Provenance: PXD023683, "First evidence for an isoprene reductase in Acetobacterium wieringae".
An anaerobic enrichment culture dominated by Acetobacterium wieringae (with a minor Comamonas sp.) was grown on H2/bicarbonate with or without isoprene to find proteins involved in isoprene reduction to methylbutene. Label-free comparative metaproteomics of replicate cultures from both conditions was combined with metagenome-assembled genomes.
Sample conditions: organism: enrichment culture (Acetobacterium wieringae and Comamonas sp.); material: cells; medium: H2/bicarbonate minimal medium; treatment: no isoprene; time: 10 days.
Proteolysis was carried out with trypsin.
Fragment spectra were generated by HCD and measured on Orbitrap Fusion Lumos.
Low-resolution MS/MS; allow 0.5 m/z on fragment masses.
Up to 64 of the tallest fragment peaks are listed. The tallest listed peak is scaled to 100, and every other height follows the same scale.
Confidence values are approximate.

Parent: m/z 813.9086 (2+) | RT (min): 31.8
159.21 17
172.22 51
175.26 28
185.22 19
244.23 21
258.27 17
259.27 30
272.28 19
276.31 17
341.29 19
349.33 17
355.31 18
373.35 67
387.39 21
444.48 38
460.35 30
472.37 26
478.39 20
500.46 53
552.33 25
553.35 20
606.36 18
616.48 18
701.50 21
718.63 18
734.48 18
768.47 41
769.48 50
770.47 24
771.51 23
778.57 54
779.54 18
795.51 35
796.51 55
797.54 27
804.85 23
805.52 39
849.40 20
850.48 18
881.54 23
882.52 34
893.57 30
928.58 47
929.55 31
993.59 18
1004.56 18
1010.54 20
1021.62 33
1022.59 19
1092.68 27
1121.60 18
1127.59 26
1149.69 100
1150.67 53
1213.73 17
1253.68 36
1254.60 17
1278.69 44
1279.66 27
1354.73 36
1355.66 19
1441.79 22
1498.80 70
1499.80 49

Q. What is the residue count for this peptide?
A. The peptide has 14 residues.

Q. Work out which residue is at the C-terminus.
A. R, that is, arginine.

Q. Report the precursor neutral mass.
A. With 1.00728 as the proton mass, (m/z − 1.00728) × 2 = 1625.803 Da.

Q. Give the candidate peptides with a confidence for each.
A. KGYEGAQDYDLVLR - 99%

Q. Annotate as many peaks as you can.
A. y1 (175.26), b3 (349.33), y3 (387.39), b4-H2O (460.35), b4 (478.39), y4 (500.46), b6 (606.36), b7 (734.48), y6 (778.57), y6 M+1 (779.54), precursor-H2O++ (804.85), b8 (849.40), y7 (893.57), y8-NH3 (1004.56), y8 (1021.62), y8 M+1 (1022.59), y9 (1092.68), b10 (1127.59), y10 (1149.69), y10 M+1 (1150.67), y11 (1278.69), y11 M+1 (1279.66), y12 (1441.79), y13 (1498.80), y13 M+1 (1499.80)

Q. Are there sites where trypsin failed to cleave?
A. Missed cleavages: 1; C-terminal to K1.

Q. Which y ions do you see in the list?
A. y1, y3, y4, y6, y7, y8, y9, y10, y11, y12 and y13.